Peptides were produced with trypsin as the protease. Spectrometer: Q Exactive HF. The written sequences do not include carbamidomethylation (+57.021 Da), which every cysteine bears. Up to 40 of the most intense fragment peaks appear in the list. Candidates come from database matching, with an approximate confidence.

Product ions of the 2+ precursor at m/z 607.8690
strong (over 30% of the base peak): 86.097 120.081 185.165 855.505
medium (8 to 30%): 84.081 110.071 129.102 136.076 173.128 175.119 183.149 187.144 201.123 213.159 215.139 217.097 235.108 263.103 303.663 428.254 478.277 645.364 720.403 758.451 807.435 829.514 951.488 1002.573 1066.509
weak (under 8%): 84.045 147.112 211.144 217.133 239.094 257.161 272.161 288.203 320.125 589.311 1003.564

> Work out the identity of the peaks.
imm(L/I): 86.097
imm(F): 120.081
internal LS-CO: 173.128
y1: 175.119
internal PL-CO: 183.149
a2: 185.165
internal LS: 201.123
internal PL: 211.144
b2: 213.159
y2-NH3: 257.161
y8(2+): 428.254
y6: 645.364
y7: 758.451
y8: 855.505
y9: 1002.573

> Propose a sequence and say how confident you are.
1. VIFPLSLNGVR, probability 99%

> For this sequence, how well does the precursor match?
Error +4.2 ppm vs. calculated m/z 607.8664.

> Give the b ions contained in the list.
b2.